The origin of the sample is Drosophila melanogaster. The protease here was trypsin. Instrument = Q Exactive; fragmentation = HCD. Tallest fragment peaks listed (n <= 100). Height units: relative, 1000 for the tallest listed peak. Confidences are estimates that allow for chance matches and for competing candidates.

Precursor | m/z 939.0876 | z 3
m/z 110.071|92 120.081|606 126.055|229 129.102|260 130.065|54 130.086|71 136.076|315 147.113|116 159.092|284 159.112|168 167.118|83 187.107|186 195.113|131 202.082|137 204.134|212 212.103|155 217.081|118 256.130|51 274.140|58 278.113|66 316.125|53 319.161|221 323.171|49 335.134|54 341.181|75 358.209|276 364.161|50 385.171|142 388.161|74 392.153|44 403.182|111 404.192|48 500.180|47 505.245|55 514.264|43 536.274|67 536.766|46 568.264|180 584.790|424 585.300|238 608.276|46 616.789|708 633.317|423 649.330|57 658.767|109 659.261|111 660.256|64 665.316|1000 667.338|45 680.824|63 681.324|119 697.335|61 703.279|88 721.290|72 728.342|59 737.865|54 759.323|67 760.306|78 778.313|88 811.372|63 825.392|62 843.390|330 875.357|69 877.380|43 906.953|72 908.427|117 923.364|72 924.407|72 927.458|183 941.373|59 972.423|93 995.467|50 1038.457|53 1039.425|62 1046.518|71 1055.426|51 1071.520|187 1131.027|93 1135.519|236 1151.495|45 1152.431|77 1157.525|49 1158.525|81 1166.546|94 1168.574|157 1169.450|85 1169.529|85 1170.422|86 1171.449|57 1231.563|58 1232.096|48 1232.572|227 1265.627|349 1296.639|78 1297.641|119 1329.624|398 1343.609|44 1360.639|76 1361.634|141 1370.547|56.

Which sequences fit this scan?
GGYGGGSGQGYNNFAVPPPNYQQM[Oxidation]PNK (confident, 99%)

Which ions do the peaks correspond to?
120.081: immonium F, 129.102: y1-H2O, 130.086: y1-NH3, 136.076: immonium Y, 147.113: y1, 202.082: GGS internal, 278.113: b3, 335.134: b4, 341.181: y3-NH3, 358.209: y3, 364.161: a5, 392.153: b5, 505.245: y4, 568.264: y9++, 584.790: y10-CH4SO++, 608.276: y10-NH3++, 616.789: y10++, 633.317: y11-CH4SO++, 665.316: y11++, 697.335: PPPNYQ internal, 703.279: b9-H2O, 721.290: b9, 760.306: b10-H2O, 778.313: b10, 923.364: b11-H2O, 941.373: b11, 1038.457: y8, 1055.426: b12, 1071.520: y9-CH4SO, 1135.519: y9, 1152.431: b13-NH3, 1168.574: y10-CH4SO, 1169.450: b13, 1232.572: y10, 1265.627: y11-CH4SO, 1329.624: y11, 1370.547: b15-NH3

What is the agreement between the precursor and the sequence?
Calculation gives m/z 939.0892, hence an error of -1.7 ppm.

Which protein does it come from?
RNA-binding protein cabeza (caz, Q27294), residues 4 to 30.

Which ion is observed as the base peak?
The signal at m/z 665.316 corresponds to y11++, namely the last 11 residues (PPPNYQQMPNK), charge 2+.